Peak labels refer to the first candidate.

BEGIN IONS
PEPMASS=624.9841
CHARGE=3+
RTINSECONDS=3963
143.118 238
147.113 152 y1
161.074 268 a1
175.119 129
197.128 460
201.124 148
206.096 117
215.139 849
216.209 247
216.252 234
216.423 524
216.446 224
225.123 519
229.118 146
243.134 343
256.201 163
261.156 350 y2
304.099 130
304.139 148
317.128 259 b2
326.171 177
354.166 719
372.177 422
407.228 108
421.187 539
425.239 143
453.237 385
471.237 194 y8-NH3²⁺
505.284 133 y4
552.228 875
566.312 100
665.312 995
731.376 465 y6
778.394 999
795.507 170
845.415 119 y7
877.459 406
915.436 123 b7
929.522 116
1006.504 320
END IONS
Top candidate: [Carbamidomethyl]-MQLKPMEINPEMLNK (likely)

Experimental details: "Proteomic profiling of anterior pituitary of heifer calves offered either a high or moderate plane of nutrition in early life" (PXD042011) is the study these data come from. Organism: Bos taurus. Sample conditions: material: anterior pituitary; time: 21 weeks of age. The digesting enzyme was trypsin. Fragmentation: HCD; instrument: Q Exactive HF.